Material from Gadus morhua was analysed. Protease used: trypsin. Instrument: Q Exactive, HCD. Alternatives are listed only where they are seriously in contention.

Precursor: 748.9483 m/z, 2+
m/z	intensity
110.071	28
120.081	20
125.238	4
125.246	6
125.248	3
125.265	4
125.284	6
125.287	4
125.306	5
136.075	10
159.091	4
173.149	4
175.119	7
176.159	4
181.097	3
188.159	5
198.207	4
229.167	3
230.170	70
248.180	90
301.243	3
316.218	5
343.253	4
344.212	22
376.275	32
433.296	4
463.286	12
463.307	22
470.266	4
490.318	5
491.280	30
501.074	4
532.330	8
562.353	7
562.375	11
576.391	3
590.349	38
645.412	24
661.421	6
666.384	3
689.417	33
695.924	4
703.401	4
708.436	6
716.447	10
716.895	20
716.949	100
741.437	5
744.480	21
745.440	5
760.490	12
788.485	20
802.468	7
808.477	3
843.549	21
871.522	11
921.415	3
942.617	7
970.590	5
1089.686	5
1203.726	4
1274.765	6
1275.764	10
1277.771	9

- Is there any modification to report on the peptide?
  Yes, the peptide carries a TMT 6/10/11-plex tag on the N-terminus, oxidation on M6 and a TMT 6/10/11-plex tag on K9.

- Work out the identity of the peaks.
  376.275 [y1 +K(+229.16)], 463.307 [y2 +S], 562.375 [y3 +V], 808.477 [y5 +VM(+15.99)], 344.212 [b1 +(+229.16)-N], 491.280 [b2 +F], 590.349 [b3 +V], 689.417 [b4 +V], 788.485 [b5 +V], 645.412 [y4-64], 744.480 [y5-64], 843.549 [y6-64], 942.617 [y7-64], 1089.686 [y8-64], 871.522 [b6-64], 970.590 [b7-64], 316.218 [a1], 463.286 [a2], 562.353 [a3], 661.421 [a4], 760.490 [a5], 716.949 [p-64^2], 120.081 [F immonium], 230.170 [intact tag]

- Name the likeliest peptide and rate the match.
  (+229.16)-NFVVVM(+15.99)VSK(+229.16)
How sure: secure, 99%

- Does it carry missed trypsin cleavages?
  It has none.